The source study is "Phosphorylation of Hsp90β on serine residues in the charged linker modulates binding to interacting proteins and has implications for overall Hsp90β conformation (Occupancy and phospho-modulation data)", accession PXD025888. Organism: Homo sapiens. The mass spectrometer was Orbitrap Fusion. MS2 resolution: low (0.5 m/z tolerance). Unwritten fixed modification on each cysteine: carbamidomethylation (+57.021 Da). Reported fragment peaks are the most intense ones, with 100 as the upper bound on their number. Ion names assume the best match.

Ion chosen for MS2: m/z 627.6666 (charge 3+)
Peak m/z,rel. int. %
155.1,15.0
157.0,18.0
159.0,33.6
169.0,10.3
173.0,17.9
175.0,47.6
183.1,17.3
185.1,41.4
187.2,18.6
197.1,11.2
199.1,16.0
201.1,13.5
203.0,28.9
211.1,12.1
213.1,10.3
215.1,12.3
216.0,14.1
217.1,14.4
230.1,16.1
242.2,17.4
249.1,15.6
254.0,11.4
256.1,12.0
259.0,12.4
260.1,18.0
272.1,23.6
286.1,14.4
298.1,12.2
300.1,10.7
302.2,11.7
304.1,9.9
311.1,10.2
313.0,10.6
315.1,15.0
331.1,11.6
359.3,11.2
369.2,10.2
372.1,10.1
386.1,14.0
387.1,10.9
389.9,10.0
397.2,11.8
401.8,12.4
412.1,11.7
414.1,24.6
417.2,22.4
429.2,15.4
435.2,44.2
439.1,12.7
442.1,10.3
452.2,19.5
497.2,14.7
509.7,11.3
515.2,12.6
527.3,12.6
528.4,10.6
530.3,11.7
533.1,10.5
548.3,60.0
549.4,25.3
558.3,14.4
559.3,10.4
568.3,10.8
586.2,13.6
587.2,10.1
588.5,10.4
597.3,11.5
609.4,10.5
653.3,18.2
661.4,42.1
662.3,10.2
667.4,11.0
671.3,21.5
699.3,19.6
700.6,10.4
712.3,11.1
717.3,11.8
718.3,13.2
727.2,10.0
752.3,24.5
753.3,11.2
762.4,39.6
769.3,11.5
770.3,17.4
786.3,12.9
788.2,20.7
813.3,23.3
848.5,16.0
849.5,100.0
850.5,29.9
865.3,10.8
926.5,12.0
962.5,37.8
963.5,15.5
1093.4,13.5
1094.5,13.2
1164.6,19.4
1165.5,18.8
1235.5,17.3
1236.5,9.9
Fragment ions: 185.1: y1 +R[Label:13C(6)15N(4)] | 272.1: y2 +S | 435.2: y3 +Y | 548.3: y4 +L | 661.4: y5 +I | 762.4: y6 +T | 849.5: y7 +S | 962.5: y8 +L | 1164.6: y10 +AM | 203.0: b2 +AM | 304.1: b3 +T | 533.1: b6 +TGA | 717.3: b8 +IA | 667.4: b14(2+) | 417.2: y3-H2O | 530.3: y4-H2O | 286.1: b3-H2O | 515.2: b6-H2O | 770.3: b9-H2O | 175.0: a2 | 549.4: y4+i | 662.3: y5+i | 850.5: y7+i | 963.5: y8+i
Candidate sequences:
- AMTTGAIAAMLSTILYSR[Label:13C(6)15N(4)] [0.99]
PTMs: a heavy SILAC label on R18
Calculated monoisotopic mass: 1879.9775 Da
Backbone bonds with an ion: 12 of 17
Source protein: Proteasome subunit beta type-1 (PSMB1, P20618)
Position in protein: 110-127
Measured neutral mass: 1879.978 Da
Residues whose order the peaks leave open: A1-M2, T4-A6, I7-A8, A9-M10